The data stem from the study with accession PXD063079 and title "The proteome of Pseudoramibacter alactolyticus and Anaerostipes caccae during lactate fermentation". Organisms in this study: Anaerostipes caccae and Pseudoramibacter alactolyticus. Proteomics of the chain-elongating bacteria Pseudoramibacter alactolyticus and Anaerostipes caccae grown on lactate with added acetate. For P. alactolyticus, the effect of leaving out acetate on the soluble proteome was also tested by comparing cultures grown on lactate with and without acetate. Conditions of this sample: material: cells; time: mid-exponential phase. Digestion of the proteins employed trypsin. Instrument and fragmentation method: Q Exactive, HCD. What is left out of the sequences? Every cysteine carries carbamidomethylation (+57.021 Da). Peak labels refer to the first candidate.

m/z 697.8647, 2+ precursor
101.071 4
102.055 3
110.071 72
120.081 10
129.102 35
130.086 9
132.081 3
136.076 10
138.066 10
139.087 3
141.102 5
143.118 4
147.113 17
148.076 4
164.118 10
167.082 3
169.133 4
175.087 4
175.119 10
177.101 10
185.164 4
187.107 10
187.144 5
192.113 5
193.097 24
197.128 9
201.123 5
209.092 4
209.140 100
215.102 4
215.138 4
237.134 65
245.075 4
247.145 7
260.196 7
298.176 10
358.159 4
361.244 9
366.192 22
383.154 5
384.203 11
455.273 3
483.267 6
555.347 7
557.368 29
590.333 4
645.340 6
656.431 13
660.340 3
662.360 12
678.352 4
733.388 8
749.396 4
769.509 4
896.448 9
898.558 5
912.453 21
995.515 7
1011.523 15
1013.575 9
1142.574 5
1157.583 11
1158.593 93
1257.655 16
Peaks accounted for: 175.119 [y1 +R], 678.352 [y5], 749.396 [y6 +A], 912.453 [y7 +Y], 1011.523 [y8 +V], 1158.593 [y9 +F], 1257.655 [y10 +V], 237.134 [b2 +HV], 384.203 [b3 +F], 483.267 [b4 +V], 366.192 [b3-H2O], 209.140 [a2], 455.273 [a4], 247.145 [int(VF)], 298.176 [int(AP(+15.99)L)], 110.071 [imm(H)], 120.081 [imm(F)], 136.076 [imm(Y)]
Candidates:
* HVFVYAP(+15.99)LNYR, 0.60
* something unlisted, 0.40